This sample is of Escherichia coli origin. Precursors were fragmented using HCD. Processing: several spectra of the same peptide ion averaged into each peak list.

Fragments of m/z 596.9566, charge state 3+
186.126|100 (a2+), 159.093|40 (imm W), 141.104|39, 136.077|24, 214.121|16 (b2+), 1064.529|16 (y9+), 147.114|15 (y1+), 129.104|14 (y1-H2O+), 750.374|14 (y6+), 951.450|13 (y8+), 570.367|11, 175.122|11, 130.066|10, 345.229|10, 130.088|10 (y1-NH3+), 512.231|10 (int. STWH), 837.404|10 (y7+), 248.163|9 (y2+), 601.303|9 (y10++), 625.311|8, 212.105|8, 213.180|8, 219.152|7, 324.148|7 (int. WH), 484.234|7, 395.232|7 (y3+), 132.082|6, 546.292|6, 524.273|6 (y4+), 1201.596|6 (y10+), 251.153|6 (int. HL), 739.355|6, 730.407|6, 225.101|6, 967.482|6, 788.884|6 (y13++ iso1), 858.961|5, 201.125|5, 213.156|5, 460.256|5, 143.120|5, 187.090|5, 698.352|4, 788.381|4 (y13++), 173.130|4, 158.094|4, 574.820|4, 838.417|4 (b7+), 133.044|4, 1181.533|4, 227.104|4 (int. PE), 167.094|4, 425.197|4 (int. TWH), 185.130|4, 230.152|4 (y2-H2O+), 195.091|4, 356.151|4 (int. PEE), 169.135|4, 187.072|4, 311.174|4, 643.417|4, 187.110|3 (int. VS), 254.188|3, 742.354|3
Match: [+57.0215]-GVSTWHLNSPEEFTK
Confidence: high, 99%
Elemental formula: C80H117N21O26
Bond coverage: 10 of 14
Protein match: Hydrogenase-2 large chain (hybC, P0ACE0)
Residues the ladder does not order: G1-V2, S3-W5, P10-E11